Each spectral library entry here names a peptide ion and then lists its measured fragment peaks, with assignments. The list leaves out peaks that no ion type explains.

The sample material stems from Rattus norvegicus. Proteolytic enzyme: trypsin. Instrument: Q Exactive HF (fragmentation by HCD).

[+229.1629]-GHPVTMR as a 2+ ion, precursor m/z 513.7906
    110.07 <40> "imm. H"
    112.09 <16> "imm. R-NH3"
    158.09 <12> "y1-NH3"
    175.12 <100> "y1"
    197.13 <7> "internal PV"
    205.10 <7> "internal TM-CO"
    230.17 <53> "tag ion"
    233.09 <6> "internal TM"
    287.19 <19> "b1"
    289.13 <8> "y2-NH3"
    352.21 <14> "b5-H2O²⁺"
    390.18 <10> "y3-NH3"
    396.25 <22> "a2"
    424.25 <54> "b2"
    504.78 <11> "prec-H2O²⁺"
    505.28 <12> "prec-NH3²⁺"
    592.38 <6> "a4"
    603.33 <41> "y5"
    620.37 <20> "b4"
    703.41 <8> "b5-H2O"
    721.42 <12> "b5"
    852.45 <10> "b6"
ID confidence: high, 95%

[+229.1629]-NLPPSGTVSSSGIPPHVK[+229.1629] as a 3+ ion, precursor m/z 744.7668
    110.07 <39> "imm. H"
    230.17 <28> "tag ion"
    306.71 <25> "y3²⁺"
    344.21 <8> "b1"
    355.23 <18> "y4²⁺"
    376.28 <37> "y1"
    403.76 <100> "y5²⁺"
    457.30 <24> "b2"
    475.35 <14> "y2"
    612.41 <25> "y3"
    709.46 <20> "y4"
    739.08 <5> "prec-NH3³⁺"
    806.51 <63> "y5"
    878.50 <7> "b7-H2O"
    896.51 <11> "b7"
    995.57 <11> "b8"
    1313.69 <20> "b12"
    1398.78 <6> "a13"
    1426.77 <19> "b13"
ID confidence: very high, 99%

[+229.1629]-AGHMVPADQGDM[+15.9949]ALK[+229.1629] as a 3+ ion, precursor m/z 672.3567
    104.05 <10> "imm. M"
    110.07 <12> "imm. H"
    230.17 <74> "tag ion"
    313.67 <12> "b4²⁺"
    363.20 <8> "b5²⁺"
    376.28 <100> "y1"
    489.36 <29> "y2"
    495.29 <24> "b3"
    560.40 <23> "y3"
    626.33 <28> "b4"
    645.83 <11> "y10²⁺"
    725.40 <41> "b5"
    815.49 <8> "y6-CH4SO"
ID confidence: high, 90%

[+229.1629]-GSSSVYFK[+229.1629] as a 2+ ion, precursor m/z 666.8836
    120.08 <11> "imm. F"
    136.08 <15> "imm. Y"
    230.17 <100> "tag ion"
    287.19 <8> "b1"
    374.22 <5> "b2"
    376.28 <58> "y1"
    523.34 <10> "y2"
    548.28 <12> "b4"
    647.35 <17> "b5"
    657.88 <15> "prec-H2O²⁺"
    686.41 <18> "y3"
    810.41 <15> "b6"
    872.51 <5> "y5"
    957.48 <12> "b7"
    959.53 <6> "y6"
ID confidence: very high, 99%

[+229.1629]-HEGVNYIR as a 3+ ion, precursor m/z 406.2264
    102.06 <29> "imm. E"
    110.07 <100> "imm. H"
    112.09 <9> "imm. R-NH3"
    136.08 <18> "imm. Y"
    158.09 <11> "y1-NH3"
    175.12 <57> "y1"
    184.12 <14> "b1²⁺"
    230.17 <48> "tag ion"
    248.64 <25> "b2²⁺"
    271.17 <8> "y2-NH3"
    277.15 <45> "b3²⁺"
    288.20 <16> "y2"
    339.23 <10> "a1"
    367.23 <57> "b1"
    451.27 <30> "y3"
    496.27 <13> "b2"
    548.28 <12> "y4-NH3"
    553.29 <47> "b3"
    565.31 <60> "y4"
    652.37 <10> "b4"
    721.40 <8> "y6"
ID confidence: very high, 99%